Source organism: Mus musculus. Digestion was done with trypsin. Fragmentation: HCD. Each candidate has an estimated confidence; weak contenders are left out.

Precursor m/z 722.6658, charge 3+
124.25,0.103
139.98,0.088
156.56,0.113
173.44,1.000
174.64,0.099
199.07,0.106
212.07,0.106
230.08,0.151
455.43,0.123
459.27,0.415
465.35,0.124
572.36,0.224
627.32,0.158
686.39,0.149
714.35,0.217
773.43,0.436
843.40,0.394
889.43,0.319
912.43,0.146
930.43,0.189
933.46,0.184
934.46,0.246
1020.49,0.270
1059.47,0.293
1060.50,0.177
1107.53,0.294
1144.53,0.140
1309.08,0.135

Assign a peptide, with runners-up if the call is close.
RPQSSASESESSC[Carbamidomethyl]SNLGNIR
Estimated confidence: secure, 99%

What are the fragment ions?
  459.27 y4
  572.36 y5
  627.32 b6
  686.39 y6
  714.35 b7
  773.43 y7
  843.40 b8
  912.43 b9-H2O
  930.43 b9
  933.46 y8
  1020.49 y9
  1059.47 b10
  1107.53 y10

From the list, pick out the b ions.
b6, b7, b8, b9 and b10.